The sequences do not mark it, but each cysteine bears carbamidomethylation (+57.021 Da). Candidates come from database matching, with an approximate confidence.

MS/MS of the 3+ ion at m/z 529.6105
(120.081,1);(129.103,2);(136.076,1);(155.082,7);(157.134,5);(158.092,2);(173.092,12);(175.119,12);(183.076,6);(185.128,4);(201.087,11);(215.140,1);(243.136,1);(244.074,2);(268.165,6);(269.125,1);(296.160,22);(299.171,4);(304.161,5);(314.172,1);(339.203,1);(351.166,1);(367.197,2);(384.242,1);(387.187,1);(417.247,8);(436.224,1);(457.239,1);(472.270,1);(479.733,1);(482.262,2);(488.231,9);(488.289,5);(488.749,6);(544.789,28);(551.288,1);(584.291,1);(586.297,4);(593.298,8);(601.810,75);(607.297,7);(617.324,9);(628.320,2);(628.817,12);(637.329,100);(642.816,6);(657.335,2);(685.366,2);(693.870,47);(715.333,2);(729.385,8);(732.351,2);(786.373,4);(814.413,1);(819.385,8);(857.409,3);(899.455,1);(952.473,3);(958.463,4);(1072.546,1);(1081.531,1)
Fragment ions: {"y1 +R": 175.119, "y2 +E": 304.161, "y7": 819.385, "y9 2+ +LR": 544.789, "y10 2+ +N": 601.810, "y11 2+ +A": 637.329, "y12 2+ +L": 693.870, "y13 2+ +A": 729.385, "b2 +EA": 201.087, "b3 +L": 314.172, "y1-NH3": 158.092, "y8-NH3": 958.463, "y8-NH3 2+": 479.733, "y10-NH3 2+": 593.298, "y11-H2O 2+": 628.320, "y11-NH3 2+": 628.817, "b2-H2O": 183.076, "b3-H2O": 296.160, "b4-H2O": 367.197, "a2": 173.092, "internal AL-CO": 157.134, "internal AL": 185.128, "internal LAN": 299.171, "internal GLSE": 387.187}
Proposed sequence: EALANLRGLSEEER
Match confidence: confident
Also possible: -
Modified residues: none; Formula: C65H111N21O25; Calculated monoisotopic mass: 1585.8060 Da; Bonds covered: 8 of 13; Protein match: Coiled-coil domain-containing protein 89 (CCDC89, Q8N998); Residues: 47-60; Observed mass: 1585.810 Da

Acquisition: The sample comes from Homo sapiens. Protease for the digest: trypsin. Peptide fragmentation: HCD.